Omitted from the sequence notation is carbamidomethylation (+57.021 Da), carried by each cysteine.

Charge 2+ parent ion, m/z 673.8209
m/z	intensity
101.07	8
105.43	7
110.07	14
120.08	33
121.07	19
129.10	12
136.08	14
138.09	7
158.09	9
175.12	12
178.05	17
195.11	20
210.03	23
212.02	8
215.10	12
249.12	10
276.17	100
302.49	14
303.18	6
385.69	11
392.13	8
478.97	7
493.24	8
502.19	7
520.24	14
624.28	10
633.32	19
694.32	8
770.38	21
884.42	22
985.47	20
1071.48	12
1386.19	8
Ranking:
1. VDFTNHLEDTR | firm
PTMs: none
Elemental formula: C57H87N17O21
Monoisotopic mass: 1345.6262 Da
Explained intensity: 63%
Bond coverage: 9 of 10
Protein match: Serpin B7 (SERPINB7, O75635)
Observed mass: 1345.627 Da
Residues whose order the peaks leave open: E8-D9
Labelled peaks:
101.07	8	unknown
105.43	7	unknown
110.07	14	Imm-H
120.08	33	Imm-F
121.07	19	unknown
129.10	12	unknown
136.08	14	unknown
138.09	7	unknown
158.09	9	y1-NH3
175.12	12	y1
178.05	17	unknown
195.11	20	unknown
210.03	23	unknown
212.02	8	unknown
215.10	12	b2
249.12	10	FT internal
276.17	100	y2
302.49	14	unknown
303.18	6	unknown
385.69	11	y6^2
392.13	8	unknown
478.97	7	unknown
493.24	8	y8^2
502.19	7	unknown
520.24	14	y4
624.28	10	y10^2
633.32	19	y5
694.32	8	unknown
770.38	21	y6
884.42	22	y7
985.47	20	y8
1071.48	12	b9
1386.19	8	unknown

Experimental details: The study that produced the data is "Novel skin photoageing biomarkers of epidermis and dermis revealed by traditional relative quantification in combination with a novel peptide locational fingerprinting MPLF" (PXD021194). The origin of the sample is Homo sapiens. Epidermis and dermis were separated with EDTA and homogenised in 8 M urea, digested with trypsin SMART beads, reduced, alkylated, extracted with ethyl acetate and desalted on R3 resin; CSH C18 nanoLC, Q Exactive HF, data-dependent acquisition. Sample conditions: material: skin epidermis. The protease used was trypsin. Fragmentation technique: HCD.